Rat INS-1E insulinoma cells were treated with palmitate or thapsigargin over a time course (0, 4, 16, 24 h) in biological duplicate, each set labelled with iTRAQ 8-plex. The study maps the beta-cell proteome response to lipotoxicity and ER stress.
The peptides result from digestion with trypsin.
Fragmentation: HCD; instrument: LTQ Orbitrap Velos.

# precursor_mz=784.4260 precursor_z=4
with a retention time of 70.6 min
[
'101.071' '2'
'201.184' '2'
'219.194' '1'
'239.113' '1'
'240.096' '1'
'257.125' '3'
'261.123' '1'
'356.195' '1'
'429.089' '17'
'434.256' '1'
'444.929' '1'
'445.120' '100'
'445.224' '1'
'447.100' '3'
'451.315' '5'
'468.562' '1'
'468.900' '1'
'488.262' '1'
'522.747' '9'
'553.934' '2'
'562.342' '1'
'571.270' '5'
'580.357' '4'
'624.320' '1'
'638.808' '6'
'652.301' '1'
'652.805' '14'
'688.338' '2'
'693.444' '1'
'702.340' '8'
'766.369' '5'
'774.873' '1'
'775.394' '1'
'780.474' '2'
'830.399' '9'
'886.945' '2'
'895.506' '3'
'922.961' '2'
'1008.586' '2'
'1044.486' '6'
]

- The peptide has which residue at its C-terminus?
  Lysine [K].

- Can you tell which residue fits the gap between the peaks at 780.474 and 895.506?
  The step is 115.032; aspartate (D) has residue mass 115.027 and matches it.

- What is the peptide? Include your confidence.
  [iTRAQ8plex]-EHEQTDPYVQQIAVAILDSLEK[iTRAQ8plex] (very high, 99%)

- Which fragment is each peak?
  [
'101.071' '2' [immonium Q]
'201.184' '2' [?]
'219.194' '1' [?]
'239.113' '1' [?]
'240.096' '1' [?]
'257.125' '3' [?]
'261.123' '1' [?]
'356.195' '1' [internal VQQ]
'429.089' '17' [?]
'434.256' '1' [b1+]
'444.929' '1' [?]
'445.120' '100' [?]
'445.224' '1' [?]
'447.100' '3' [?]
'451.315' '5' [y1+]
'468.562' '1' [?]
'468.900' '1' [?]
'488.262' '1' [?]
'522.747' '9' [b6++]
'553.934' '2' [?]
'562.342' '1' [y2-H2O+]
'571.270' '5' [b7++]
'580.357' '4' [y2+]
'624.320' '1' [?]
'638.808' '6' [?]
'652.301' '1' [?]
'652.805' '14' [b8++]
'688.338' '2' [?]
'693.444' '1' [y3+]
'702.340' '8' [b9++]
'766.369' '5' [b10++]
'774.873' '1' [?]
'775.394' '1' [?]
'780.474' '2' [y4+]
'830.399' '9' [b11++]
'886.945' '2' [b12++]
'895.506' '3' [y5+]
'922.961' '2' [?]
'1008.586' '2' [y6+]
'1044.486' '6' [b6+]
]

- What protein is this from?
  Zyg-11 family member B, cell cycle regulator (Zyg11b, F1M8P2, Rattus norvegicus), residues 703 to 724.

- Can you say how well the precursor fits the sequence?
  The expected m/z is 784.4262, making the error -0.2 ppm.

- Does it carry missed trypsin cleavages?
  The peptide contains none.

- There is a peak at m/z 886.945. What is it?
  At m/z 886.945 the ion is b12++, which denotes the first 12 residues (EHEQTDPYVQQI), charge 2+.